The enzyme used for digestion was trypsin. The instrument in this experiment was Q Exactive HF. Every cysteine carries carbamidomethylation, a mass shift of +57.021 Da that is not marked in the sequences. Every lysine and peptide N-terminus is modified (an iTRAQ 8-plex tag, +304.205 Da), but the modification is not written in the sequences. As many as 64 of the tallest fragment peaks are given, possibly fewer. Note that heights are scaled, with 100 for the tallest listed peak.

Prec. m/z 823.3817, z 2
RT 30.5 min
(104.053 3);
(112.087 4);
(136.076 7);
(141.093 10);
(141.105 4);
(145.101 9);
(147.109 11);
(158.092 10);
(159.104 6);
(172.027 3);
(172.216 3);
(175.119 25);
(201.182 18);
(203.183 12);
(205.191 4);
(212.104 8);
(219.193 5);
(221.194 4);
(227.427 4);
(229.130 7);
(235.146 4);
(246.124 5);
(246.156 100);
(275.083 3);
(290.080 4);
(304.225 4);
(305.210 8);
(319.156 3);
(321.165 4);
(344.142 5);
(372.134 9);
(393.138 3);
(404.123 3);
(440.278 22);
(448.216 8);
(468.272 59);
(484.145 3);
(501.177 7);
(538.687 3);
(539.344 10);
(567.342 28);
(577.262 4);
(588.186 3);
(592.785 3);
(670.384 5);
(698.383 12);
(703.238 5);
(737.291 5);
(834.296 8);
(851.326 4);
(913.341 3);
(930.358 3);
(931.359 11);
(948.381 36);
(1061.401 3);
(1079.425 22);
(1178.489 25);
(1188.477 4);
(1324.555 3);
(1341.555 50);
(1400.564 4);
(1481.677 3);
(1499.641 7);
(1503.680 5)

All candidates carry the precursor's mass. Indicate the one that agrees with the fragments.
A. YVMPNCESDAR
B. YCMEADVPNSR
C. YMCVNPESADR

A, peptide YVMPNCESDAR.

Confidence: confident, 99%
Fragment ions: M immonium 104.05, R-NH3 immonium 112.09, Y immonium 136.08, y1-NH3 158.09, y1 175.12, int. PN 212.10, y2-NH3 229.13, y2 246.16, int. NC 275.08, int. CE 290.08, whole tag 305.21, int. PNC 372.13, int. NCE 404.12, a1 440.28, y4 448.22, b1 468.27, int. PNCE 501.18, a2 539.34, b2 567.34, y5 577.26, a3 670.38, b3 698.38, int. PNCESD 703.24, y6 737.29, y7-NH3 834.30, y7 851.33, y8-H2O 930.36, y8-NH3 931.36, y8 948.38, y9-H2O 1061.40, y9 1079.43, y10 1178.49